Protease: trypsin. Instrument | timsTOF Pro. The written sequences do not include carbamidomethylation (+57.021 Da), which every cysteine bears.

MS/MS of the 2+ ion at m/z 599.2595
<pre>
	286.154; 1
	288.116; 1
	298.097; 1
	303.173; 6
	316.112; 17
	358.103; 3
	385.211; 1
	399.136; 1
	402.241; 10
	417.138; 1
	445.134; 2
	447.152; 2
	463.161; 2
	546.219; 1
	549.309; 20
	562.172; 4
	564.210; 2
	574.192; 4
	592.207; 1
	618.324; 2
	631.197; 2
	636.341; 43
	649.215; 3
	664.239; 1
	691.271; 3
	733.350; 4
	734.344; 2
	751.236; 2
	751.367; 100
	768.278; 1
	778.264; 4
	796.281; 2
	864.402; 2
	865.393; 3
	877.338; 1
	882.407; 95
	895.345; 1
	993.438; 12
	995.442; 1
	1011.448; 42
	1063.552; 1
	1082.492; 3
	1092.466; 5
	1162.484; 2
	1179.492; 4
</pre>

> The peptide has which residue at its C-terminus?
Residue: arginine (R).

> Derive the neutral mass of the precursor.
Multiplying (m/z − 1.00728) by 2 gives a neutral mass of 1196.504 Da.

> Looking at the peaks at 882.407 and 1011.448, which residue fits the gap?
Gap: 129.041 | Match: glutamate (E) | Residue mass: 129.043

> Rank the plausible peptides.
DAEMDSFVQR
Chance of being right: 99%

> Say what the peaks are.
303.173 [y2] | 402.241 [y3] | 549.309 [y4] | 636.341 [y5] | 751.367 [y6] | 882.407 [y7] | 1011.448 [y8] | 1082.492 [y9] | 316.112 [b3] | 447.152 [b4] | 562.172 [b5] | 649.215 [b6] | 796.281 [b7] | 895.345 [b8] | 286.154 [y2-NH3] | 385.211 [y3-NH3] | 618.324 [y5-H2O] | 733.350 [y6-H2O] | 734.344 [y6-NH3] | 864.402 [y7-H2O] | 865.393 [y7-NH3] | 993.438 [y8-H2O] | 298.097 [b3-H2O] | 631.197 [b6-H2O] | 778.264 [b7-H2O] | 877.338 [b8-H2O] | 288.116 [a3] | 768.278 [a7]

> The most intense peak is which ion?
mz=751.367; ion=y6; description=the last 6 residues (DSFVQR), charge 1+

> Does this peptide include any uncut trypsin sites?
Zero.

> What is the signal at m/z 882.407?
m/z 882.407 is assigned as y7, that is, the last 7 residues (MDSFVQR), charge 1+.

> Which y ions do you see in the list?
y2, y3, y4, y5, y6, y7, y8 and y9.